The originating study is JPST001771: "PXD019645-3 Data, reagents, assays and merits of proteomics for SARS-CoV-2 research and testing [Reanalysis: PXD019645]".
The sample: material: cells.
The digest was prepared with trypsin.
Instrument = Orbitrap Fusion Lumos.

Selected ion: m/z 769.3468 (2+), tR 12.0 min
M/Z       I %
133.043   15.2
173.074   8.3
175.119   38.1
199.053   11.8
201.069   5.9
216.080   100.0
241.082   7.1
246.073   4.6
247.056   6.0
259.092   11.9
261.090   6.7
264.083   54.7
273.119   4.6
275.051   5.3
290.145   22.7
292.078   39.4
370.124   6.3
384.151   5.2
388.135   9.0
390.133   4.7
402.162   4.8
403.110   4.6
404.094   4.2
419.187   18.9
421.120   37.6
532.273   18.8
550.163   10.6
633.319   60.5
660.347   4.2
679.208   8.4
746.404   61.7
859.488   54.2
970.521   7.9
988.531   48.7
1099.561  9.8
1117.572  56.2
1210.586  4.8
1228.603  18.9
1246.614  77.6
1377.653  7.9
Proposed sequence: C(+57.02)MEEELLTIEDR - 99%
Precursor error: -0.6 ppm; Matched intensity: 82%; Observed mass: 1536.679 Da
Fragment ions:
133.043	a1
175.119	y1
241.082	int(EE-H2O)
259.092	int(EE)
261.090	int(ME)
264.083	a2
273.119	y2-NH3
290.145	y2
292.078	b2
370.124	int(EEE-H2O)
388.135	int(EEE)
390.133	int(MEE)
402.162	y3-NH3
403.110	b3-H2O
419.187	y3
421.120	b3
532.273	y4
550.163	b4
633.319	y5
679.208	b5
746.404	y6
859.488	y7
970.521	y8-H2O
988.531	y8
1099.561	y9-H2O
1117.572	y9
1228.603	y10-H2O
1246.614	y10
1377.653	y11